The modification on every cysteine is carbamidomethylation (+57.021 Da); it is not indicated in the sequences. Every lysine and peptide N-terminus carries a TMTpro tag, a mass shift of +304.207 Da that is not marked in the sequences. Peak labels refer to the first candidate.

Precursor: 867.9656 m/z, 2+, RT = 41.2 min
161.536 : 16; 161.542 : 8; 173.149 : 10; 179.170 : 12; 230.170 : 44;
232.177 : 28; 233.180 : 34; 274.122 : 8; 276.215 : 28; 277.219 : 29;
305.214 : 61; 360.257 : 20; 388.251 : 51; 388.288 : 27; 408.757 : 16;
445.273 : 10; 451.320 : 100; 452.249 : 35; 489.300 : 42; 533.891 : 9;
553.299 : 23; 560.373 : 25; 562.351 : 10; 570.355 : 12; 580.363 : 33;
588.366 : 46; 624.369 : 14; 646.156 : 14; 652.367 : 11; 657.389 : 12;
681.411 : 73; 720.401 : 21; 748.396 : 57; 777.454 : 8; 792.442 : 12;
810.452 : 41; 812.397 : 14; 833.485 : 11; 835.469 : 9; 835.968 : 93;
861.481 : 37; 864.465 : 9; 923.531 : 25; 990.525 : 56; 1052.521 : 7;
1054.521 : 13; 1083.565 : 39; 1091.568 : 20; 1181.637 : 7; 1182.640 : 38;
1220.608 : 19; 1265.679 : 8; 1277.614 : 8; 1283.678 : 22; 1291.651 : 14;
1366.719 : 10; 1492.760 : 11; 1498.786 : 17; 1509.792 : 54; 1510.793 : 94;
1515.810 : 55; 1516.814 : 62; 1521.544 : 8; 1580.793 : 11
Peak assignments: {"305.21": "whole tag", "451.32": "y1+", "452.25": "b1+", "489.30": "b2-CH4SO+", "553.30": "b2+", "562.35": "y2-H2O+", "580.36": "y2+", "588.37": "b3-CH4SO+", "624.37": "a3+", "652.37": "b3+", "681.41": "y3+", "748.40": "b4-CH4SO+", "792.44": "y4-H2O+", "810.45": "y4+", "812.40": "b4+", "835.97": "parent-CH4SO++", "861.48": "b5-CH4SO+", "923.53": "y5+", "990.53": "b6-CH4SO+", "1054.52": "b6+", "1083.57": "y6+", "1091.57": "b7-CH4SO+", "1182.64": "y7+", "1220.61": "b8-CH4SO+", "1265.68": "y8-H2O+", "1283.68": "y8+"}
Hits:
  M[Oxidation]TVCLETEK (0.99)
Modifications: oxidation on M1 | Molecular formula: C61[13C]14H129N13[15N]4O24S2 | Mass error: -1.3 ppm | Share of listed intensity explained: 53% | Backbone bonds with an ion: 8 of 8 | From protein: Biliverdin reductase A (BLVRA, P53004) | Protein positions: 201-209 | Order taken from the database: none

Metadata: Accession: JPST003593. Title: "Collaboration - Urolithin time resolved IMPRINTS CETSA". Derived from Homo sapiens. Digested with trypsin. These are HCD spectra acquired on Q Exactive.